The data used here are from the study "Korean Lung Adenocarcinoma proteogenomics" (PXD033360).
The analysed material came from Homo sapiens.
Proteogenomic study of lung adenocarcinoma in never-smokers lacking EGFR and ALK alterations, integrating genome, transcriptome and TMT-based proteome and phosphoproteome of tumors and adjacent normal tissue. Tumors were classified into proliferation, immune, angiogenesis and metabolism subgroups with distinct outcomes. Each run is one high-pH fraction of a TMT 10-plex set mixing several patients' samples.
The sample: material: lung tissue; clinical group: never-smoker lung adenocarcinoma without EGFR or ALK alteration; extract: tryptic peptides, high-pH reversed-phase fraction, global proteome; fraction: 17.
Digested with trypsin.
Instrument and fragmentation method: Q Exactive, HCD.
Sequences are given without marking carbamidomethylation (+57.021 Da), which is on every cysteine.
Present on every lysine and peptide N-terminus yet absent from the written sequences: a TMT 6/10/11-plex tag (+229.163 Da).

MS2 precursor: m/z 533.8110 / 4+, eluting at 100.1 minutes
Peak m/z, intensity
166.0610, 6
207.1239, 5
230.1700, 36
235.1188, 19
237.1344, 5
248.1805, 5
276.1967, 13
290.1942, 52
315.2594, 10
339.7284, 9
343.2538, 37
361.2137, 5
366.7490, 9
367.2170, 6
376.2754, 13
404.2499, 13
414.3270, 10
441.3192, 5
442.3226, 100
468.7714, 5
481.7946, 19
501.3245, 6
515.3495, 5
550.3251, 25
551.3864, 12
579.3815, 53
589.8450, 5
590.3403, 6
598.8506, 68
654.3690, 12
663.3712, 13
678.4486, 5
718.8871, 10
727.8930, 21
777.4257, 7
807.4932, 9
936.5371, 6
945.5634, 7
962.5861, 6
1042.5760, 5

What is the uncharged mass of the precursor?
By the relation M = (m/z − 1.00728) × 4, M is 2131.215 Da.

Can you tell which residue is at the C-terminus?
The residue is lysine (K).

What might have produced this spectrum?
LVHVEEPHTETVRK
ID confidence: confident, 99%
Alternative assignments: nothing close

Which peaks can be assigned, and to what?
376.2754 (y1) | 366.7490 (y4++) | 962.5861 (y6) | 481.7946 (y6++) | 550.3251 (y7++) | 367.2170 (y7+++) | 598.8506 (y8++) | 663.3712 (y9++) | 727.8930 (y10++) | 777.4257 (y11++) | 343.2538 (b1) | 442.3226 (b2) | 579.3815 (b3) | 290.1942 (b3++) | 678.4486 (b4) | 339.7284 (b4++) | 807.4932 (b5) | 404.2499 (b5++) | 936.5371 (b6) | 468.7714 (b6++) | 515.3495 (y2-NH3) | 945.5634 (y6-NH3) | 589.8450 (y8-H2O++) | 590.3403 (y8-NH3++) | 654.3690 (y9-H2O++) | 718.8871 (y10-H2O++) | 315.2594 (a1) | 414.3270 (a2) | 551.3864 (a3) | 207.1239 (internal PH-CO) | 235.1188 (internal PH) | 237.1344 (internal VH) | 230.1700 (whole tag)

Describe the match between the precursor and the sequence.
The theoretical m/z is 533.8112, which gives an error of -0.3 ppm.